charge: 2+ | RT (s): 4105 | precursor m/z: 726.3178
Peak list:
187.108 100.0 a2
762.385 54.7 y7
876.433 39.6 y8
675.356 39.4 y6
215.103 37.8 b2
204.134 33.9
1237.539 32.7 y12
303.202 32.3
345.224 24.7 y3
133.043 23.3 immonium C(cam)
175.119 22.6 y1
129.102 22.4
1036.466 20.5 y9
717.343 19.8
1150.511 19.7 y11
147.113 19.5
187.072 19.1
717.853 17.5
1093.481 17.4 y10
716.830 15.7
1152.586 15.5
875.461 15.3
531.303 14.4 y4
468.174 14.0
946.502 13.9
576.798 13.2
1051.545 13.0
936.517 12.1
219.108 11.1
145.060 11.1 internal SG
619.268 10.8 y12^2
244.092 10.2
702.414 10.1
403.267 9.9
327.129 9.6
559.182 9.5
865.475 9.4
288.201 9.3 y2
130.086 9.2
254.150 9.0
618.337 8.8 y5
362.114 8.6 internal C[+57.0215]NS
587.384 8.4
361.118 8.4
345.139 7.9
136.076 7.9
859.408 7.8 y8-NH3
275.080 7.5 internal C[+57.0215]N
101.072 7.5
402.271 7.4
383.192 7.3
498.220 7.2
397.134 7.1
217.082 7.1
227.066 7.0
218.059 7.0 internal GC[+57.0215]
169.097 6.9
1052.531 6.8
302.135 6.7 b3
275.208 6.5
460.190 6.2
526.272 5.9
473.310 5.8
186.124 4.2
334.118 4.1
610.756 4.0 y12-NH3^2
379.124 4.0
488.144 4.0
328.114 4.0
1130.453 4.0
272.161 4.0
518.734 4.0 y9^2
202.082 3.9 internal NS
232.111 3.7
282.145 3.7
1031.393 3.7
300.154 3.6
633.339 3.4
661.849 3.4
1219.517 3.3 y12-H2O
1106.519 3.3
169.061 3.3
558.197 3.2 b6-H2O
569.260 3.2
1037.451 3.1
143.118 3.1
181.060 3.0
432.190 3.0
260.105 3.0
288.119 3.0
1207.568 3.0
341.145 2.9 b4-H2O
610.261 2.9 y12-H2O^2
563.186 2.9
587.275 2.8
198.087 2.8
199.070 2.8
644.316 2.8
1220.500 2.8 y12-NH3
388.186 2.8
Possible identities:
#1 DVSGGC[+57.0215]NSGSWGIR	0.99
PTMs: carbamidomethylation on C6
Molecular formula: C58H90N20O22S
Mass error: -3.4 ppm
Intensity explained: 49%
Bond coverage: 12 of 13
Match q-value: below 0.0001
Protein: ShKT domain-containing protein (NEMVEDRAFT_v1g241766, A7RZH9)
Location: 199-212
Residues the ladder does not order: D1-V2

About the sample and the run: The sample material stems from Nematostella vectensis. The peptides come from proteins digested with trypsin. Spectra from Q Exactive, fragmentation method HCD.